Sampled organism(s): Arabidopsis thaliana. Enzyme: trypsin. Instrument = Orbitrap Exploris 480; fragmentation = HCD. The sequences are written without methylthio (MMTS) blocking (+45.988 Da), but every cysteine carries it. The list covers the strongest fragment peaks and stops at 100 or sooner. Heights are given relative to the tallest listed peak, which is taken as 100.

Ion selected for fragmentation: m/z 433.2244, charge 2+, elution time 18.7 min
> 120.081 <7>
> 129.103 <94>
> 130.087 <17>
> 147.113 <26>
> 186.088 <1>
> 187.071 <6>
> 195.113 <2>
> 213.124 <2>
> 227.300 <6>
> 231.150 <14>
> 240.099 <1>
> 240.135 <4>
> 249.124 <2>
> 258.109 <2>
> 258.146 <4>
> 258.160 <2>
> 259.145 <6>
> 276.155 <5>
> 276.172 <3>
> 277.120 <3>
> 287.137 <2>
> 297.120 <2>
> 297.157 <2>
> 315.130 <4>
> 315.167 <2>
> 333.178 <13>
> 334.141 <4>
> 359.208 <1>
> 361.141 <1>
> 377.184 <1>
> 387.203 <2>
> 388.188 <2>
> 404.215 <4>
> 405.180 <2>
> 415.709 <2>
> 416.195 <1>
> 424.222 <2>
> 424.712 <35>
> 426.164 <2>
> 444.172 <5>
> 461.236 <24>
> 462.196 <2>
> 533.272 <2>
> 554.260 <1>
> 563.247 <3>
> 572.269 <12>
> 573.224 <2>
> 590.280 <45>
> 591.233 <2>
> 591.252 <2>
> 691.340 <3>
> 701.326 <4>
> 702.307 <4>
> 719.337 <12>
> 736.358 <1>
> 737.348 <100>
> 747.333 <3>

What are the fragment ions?
  147.113 y1 +K
  276.155 y2 +E
  333.178 y3 +G
  404.215 y4 +A
  461.236 y5 +G
  590.280 y6 +E
  737.348 y7 +F
  276.172 b2 +KF
  533.272 b5 +EGA
  719.337 b7 +GE
  129.103 y1-H2O
  130.087 y1-NH3
  258.146 y2-H2O
  315.167 y3-H2O
  572.269 y6-H2O
  258.160 b2-H2O
  259.145 b2-NH3
  387.203 b3-H2O
  388.188 b3-NH3
  287.137 b6-NH3++
  701.326 b7-H2O
  702.307 b7-NH3
  691.340 a7
  424.222 p-H2O++
  424.712 p-NH3++
  186.088 internal GAG
  187.071 internal EG
  240.099 internal EGA-H2O
  249.124 internal FE-CO
  258.109 internal EGA
  277.120 internal FE
  315.130 internal EGAG
  334.141 internal FEG
  405.180 internal FEGA
  120.081 Imm-F

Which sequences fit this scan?
KFEGAGEK (confidence 0.99)

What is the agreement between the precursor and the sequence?
The theoretical m/z is 433.2243, which gives an error of +0.1 ppm.

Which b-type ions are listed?
b2, b5 and b7.

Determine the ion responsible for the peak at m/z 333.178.
The peak at m/z 333.178 is y3: the last 3 residues (GEK), charge 1+.